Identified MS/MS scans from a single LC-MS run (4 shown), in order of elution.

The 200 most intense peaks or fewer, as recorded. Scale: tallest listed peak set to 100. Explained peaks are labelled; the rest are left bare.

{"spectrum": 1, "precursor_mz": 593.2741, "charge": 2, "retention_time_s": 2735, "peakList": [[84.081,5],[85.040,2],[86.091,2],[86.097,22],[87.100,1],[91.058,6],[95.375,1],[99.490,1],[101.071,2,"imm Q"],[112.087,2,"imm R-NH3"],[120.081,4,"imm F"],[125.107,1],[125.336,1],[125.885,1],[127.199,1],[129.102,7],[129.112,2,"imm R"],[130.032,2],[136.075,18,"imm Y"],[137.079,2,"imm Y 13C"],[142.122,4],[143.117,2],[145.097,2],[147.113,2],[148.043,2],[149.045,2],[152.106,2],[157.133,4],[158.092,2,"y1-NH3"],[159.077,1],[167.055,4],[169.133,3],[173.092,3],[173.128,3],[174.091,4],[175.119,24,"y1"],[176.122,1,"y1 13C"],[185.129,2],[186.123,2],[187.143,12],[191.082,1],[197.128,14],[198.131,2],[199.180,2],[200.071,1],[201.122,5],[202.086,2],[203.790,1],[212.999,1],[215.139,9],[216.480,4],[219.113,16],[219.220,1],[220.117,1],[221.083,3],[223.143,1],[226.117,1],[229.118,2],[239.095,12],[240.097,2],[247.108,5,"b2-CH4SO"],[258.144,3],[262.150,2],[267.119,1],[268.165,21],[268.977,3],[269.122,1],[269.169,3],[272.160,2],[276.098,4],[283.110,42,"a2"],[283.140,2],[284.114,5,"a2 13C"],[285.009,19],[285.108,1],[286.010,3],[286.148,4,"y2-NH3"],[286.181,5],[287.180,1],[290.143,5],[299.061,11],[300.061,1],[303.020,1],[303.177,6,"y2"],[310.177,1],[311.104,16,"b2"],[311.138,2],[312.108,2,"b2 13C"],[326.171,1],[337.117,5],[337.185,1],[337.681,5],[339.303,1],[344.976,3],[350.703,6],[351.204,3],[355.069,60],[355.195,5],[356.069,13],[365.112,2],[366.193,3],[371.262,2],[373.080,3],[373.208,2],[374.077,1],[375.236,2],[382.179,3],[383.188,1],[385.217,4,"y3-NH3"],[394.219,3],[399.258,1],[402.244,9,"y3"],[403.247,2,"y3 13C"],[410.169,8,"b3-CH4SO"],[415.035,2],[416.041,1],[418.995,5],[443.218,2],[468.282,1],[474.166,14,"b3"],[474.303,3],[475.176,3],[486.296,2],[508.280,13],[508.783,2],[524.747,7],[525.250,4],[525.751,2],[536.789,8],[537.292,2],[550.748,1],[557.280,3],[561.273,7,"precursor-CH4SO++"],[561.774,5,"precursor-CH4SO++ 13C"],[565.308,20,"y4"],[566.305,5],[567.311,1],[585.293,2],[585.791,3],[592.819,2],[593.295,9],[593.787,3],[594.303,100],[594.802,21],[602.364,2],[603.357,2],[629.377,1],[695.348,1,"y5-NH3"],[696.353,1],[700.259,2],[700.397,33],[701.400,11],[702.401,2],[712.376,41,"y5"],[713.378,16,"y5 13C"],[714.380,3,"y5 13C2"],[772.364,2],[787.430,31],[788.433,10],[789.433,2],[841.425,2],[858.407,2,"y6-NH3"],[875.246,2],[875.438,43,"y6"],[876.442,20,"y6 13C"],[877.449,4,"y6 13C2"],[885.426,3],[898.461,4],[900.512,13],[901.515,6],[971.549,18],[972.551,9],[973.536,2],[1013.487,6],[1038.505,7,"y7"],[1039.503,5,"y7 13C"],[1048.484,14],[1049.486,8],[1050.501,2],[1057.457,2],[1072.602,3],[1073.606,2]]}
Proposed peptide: M[+15.9949]YYFYVQR
Match confidence: 99%
Molecular formula: C57H76N12O14S | Theoretical neutral mass: 1184.5325 Da | Order taken from the database: none

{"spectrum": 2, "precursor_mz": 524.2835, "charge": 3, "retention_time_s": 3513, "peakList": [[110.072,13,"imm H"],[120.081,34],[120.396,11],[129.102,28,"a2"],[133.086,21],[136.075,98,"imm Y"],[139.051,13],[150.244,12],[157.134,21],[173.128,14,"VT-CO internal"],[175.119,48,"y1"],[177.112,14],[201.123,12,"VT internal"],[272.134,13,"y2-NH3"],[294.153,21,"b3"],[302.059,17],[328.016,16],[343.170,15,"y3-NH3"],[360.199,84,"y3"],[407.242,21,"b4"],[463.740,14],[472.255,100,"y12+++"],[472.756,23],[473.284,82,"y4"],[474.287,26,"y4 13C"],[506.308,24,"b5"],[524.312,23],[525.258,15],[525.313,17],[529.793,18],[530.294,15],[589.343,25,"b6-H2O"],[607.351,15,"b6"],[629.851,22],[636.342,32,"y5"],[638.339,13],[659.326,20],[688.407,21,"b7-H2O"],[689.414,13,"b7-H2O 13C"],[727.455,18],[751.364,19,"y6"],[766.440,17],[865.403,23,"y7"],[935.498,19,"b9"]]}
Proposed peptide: GVHIVTVNDYLANR
Match confidence: 99%
Molecular formula: C69H111N21O21 | Theoretical neutral mass: 1569.8263 Da | Order taken from the database: G1-V2, A12-N13

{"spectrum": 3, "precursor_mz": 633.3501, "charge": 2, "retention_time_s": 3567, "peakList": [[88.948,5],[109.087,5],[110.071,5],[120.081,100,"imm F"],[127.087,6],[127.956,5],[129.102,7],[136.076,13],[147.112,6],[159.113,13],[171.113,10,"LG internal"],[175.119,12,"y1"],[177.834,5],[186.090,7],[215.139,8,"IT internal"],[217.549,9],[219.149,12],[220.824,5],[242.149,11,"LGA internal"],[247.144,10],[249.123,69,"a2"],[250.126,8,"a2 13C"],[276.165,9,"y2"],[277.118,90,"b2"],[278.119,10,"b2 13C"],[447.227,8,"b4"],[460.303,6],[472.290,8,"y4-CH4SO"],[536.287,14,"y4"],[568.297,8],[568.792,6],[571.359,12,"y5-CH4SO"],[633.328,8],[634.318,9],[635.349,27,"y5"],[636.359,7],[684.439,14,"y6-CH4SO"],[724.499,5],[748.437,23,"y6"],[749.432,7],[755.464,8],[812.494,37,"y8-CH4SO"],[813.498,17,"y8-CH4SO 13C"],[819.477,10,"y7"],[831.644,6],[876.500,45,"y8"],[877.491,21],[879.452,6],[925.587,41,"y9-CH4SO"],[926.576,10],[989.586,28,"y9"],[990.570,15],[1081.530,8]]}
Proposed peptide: FELGALVM[+15.9949]ITR
Match confidence: 99%
Molecular formula: C57H96N14O16S | Theoretical neutral mass: 1264.6849 Da | Order taken from the database: F1-E2, M8-I9

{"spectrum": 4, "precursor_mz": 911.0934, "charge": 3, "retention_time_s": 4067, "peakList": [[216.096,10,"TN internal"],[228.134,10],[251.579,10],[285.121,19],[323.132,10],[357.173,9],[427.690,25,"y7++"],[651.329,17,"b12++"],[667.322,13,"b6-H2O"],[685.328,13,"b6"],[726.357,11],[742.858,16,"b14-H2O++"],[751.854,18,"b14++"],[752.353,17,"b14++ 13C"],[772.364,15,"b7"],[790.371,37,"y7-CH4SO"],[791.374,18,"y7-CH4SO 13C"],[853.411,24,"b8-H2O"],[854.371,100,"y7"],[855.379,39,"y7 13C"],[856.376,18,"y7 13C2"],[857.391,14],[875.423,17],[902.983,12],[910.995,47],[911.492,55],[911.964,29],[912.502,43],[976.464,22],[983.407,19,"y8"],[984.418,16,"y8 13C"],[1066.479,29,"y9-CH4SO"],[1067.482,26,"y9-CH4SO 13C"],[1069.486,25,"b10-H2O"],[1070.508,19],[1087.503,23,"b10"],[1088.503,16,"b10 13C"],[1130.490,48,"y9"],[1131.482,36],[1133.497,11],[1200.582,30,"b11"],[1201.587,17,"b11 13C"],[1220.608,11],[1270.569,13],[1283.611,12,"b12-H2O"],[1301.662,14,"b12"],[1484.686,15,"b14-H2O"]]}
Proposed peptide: AFHESLSVSEITNSVFEPTNM[+15.9949]M[+15.9949]TK
Match confidence: 90%
Molecular formula: C117H183N29O42S2 | Theoretical neutral mass: 2730.2517 Da | Order taken from the database: A1-L6, V8-E10, N13-S14, P18-K24

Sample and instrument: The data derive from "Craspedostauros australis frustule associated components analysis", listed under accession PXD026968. The biological source of the sample is Craspedostauros australis. Recorded for this sample: material: frustule (cell wall) extract. Protein cleavage by trypsin. Spectra were acquired on Q Exactive HF.